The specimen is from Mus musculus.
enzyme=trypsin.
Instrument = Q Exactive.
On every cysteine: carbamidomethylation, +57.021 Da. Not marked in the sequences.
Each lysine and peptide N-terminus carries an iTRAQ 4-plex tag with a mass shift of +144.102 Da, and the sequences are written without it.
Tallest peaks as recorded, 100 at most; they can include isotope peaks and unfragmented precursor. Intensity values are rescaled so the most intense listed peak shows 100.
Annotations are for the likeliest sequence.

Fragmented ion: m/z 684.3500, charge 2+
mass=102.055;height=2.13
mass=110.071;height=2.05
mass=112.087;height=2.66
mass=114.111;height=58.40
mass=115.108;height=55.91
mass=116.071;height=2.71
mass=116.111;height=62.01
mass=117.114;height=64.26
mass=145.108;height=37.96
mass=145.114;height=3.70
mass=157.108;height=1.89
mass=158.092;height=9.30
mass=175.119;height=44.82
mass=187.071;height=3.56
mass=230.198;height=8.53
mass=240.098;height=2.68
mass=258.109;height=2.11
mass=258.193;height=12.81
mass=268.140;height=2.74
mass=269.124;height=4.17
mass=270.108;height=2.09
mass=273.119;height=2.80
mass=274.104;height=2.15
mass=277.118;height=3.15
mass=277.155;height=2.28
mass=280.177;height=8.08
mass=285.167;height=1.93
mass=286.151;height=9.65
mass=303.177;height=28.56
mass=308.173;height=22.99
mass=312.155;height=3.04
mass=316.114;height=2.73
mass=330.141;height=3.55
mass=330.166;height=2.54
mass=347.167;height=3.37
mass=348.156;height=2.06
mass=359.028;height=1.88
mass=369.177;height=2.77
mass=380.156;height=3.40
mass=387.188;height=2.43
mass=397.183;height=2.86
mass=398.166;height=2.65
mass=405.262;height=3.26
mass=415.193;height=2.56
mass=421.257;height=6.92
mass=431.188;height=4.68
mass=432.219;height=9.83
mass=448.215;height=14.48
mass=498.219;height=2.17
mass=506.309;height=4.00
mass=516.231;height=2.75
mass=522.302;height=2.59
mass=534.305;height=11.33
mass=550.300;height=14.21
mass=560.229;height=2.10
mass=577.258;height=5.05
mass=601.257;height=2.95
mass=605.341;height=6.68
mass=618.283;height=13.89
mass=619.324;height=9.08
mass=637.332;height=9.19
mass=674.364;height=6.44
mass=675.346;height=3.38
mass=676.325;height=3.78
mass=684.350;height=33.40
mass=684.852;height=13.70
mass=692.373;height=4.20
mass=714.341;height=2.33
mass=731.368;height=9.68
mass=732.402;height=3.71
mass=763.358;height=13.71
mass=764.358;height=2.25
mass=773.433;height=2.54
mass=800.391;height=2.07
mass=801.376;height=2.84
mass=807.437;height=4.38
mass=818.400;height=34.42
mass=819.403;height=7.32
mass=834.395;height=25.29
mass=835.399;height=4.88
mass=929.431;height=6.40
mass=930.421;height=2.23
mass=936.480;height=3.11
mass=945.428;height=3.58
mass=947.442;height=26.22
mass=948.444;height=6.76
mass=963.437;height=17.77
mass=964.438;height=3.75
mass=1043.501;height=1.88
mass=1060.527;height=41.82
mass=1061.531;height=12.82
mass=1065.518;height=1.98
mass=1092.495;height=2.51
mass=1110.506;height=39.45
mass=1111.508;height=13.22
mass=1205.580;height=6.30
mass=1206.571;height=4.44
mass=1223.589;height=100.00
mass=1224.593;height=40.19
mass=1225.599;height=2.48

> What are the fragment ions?
ion	m/z
tag reporter	117.114
tag reporter	116.111
tag reporter	114.111
tag reporter	115.108
y(1)	175.119
y(9)	1060.527
intact tag	145.108
y(7)	818.400
p 2+	684.350
y(2)	303.177
y(8)	947.442
b(1)	308.173
b(3)	550.300
y(5)	618.283
p 2+ 13C	684.852
y(9) 13C	1061.531
y(3)	432.219
y(6)	731.368
y(2)-NH3	286.151
y(1)-NH3	158.092
b(4)	637.332
b(4)-H2O	619.324
a(1)	280.177
y(7) 13C	819.403
b(2)	421.257
y(8) 13C	948.444
y(8)-H2O	929.431
b(6)	807.437
b(5)-H2O	732.402
GE internal	187.071
p-H2O 2+	675.346
b(7)	936.480
LES-H2O internal	312.155
y(5)-NH3	601.257
y(7)-NH3	801.376
GEE internal	316.114
EQ-H2O internal	240.098
imm(R-NH3)	112.087
a(3)	522.302
y(3)-NH3	415.193
LES internal	330.166
ESLG internal	387.188
y(6)-NH3	714.341
y(8)-NH3	930.421
imm(E)	102.055
EQ internal	258.109
y(7)-H2O	800.391
b(8)	1065.518
y(2)-H2O	285.167
y(1)-H2O	157.108
y(9)-NH3	1043.501

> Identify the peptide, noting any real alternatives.
1. YLESLGEEQR 99%

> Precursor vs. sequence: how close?
Using the theoretical m/z of 684.3498, one obtains an error of +0.3 ppm.